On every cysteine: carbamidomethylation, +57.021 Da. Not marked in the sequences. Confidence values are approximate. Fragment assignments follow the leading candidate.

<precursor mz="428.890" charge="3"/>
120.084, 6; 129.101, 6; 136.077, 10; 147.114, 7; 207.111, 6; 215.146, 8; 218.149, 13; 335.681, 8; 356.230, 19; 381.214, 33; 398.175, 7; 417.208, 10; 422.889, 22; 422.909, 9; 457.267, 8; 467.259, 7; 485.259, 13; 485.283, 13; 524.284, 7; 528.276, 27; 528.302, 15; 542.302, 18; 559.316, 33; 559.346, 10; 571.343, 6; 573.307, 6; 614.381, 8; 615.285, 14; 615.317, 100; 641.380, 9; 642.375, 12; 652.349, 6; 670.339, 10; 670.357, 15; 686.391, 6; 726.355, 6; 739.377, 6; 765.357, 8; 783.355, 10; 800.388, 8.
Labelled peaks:
- 120.084: Imm-F
- 129.101: y1-H2O
- 136.077: Imm-Y
- 147.114: y1
- 215.146: a2
- 218.149: y2
- 335.681: b6²⁺
- 356.230: b3
- 381.214: y3
- 398.175: int(SFY)
- 422.889: p-H2O³⁺
- 467.259: b4-H2O
- 524.284: b5-H2O
- 528.276: y4
- 542.302: b5
- 615.317: y5
- 652.349: b6-H2O
- 670.357: b6
- 726.355: y6-NH3
- 739.377: b7-H2O
- 783.355: y7-NH3
- 800.388: y7
Proposed sequence: KNLEGQSFYAK [confident]
Calculated monoisotopic mass: 1283.6510 Da | Backbone bonds with an ion: 8 of 10 | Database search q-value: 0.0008 | Residues whose order the peaks leave open: K1-L3

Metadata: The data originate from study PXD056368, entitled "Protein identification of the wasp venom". Peptides were produced with trypsin as the protease. Tandem mass spectra were obtained on TripleTOF 5600+.